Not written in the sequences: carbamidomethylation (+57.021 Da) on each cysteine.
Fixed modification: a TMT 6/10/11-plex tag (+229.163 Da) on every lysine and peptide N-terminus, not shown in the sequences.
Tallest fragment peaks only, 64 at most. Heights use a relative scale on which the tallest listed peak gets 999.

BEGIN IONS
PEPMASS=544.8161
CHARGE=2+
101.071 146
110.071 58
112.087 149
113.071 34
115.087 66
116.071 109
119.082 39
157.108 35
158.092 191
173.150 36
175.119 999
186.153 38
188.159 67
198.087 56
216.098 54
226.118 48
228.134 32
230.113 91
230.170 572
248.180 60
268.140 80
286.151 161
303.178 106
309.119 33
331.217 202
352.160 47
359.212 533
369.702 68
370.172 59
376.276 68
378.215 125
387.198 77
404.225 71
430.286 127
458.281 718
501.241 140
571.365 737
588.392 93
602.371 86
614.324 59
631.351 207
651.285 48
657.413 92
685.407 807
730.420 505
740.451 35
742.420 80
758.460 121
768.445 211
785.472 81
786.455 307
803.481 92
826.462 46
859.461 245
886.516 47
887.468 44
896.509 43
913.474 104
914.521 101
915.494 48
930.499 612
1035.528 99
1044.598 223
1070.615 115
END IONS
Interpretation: EVLNTQR
Confidence: confident
Mods: only the fixed ones; Molecular formula: C43[13C]4H82N13[15N]O15; Explained intensity: 71%; Bonds covered: 6 of 6; Precursor neutral mass: 1087.618 Da
Fragment assignments: immonium Q (101.071); immonium R-NH3 (112.087); y(1)-H2O (157.108); y(1)-NH3 (158.092); y(1) (175.119); NT-H2O internal (198.087); NT internal (216.098); LN internal (228.134); TQ internal (230.113); intact tag (230.170); y(2)-NH3 (286.151); y(2) (303.178); a(1) (331.217); b(1) (359.212); y(3)-NH3 (387.198); y(3) (404.225); a(2) (430.286); b(2) (458.281); y(4)-NH3 (501.241); b(3) (571.365); y(5)-NH3 (614.324); y(5) (631.351); a(4) (657.413); b(4) (685.407); y(6) (730.420); a(5) (758.460); b(5)-H2O (768.445); b(5) (786.455); a(6) (886.516); b(6)-H2O (896.509); b(6) (914.521)

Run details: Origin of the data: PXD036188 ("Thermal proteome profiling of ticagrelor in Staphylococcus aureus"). Species: Staphylococcus aureus. The digestion used trypsin. The instrument in this experiment was Q Exactive.